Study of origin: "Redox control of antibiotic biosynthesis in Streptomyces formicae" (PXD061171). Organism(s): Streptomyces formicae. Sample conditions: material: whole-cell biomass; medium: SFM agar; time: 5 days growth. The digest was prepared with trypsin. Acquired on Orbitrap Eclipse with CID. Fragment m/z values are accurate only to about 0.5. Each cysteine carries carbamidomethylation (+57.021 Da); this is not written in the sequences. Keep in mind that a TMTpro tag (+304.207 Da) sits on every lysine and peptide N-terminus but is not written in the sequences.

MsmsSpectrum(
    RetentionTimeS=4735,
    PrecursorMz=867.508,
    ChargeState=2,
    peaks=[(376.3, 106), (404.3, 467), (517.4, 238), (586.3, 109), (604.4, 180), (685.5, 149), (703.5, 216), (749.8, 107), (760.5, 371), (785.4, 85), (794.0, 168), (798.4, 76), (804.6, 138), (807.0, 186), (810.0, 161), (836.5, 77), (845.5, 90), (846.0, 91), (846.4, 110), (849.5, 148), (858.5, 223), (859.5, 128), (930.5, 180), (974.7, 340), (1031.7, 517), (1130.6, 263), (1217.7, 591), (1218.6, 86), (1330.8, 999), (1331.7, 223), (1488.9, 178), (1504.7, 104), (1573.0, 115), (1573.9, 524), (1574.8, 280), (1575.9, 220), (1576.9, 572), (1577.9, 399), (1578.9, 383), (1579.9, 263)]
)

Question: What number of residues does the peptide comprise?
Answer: Length: 15 residues.

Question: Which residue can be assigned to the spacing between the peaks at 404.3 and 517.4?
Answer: Taking the difference yields 113.1, in agreement with leucine or isoleucine (L/I), residue mass 113.1.

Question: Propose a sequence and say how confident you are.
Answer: VLSVTAVGTGLGEAR, 99%

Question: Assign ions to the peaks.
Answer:
760.5 → y8
859.5 → y9 +V
930.5 → y10 +A
1130.6 → y12 +VT
1217.7 → y13 +S
1330.8 → y14 +L
404.3 → b1 +V
517.4 → b2 +L
604.4 → b3 +S
804.6 → b5 +VT
974.7 → b7 +AV
1488.9 → b13
586.3 → b3-18
685.5 → b4-18
376.3 → a1
703.5 → b4 or y7
1031.7 → y11 or b8
858.5 → p-18^2
1218.6 → y13 13C
1331.7 → y14 13C

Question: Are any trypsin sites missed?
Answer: Missed cleavages: none.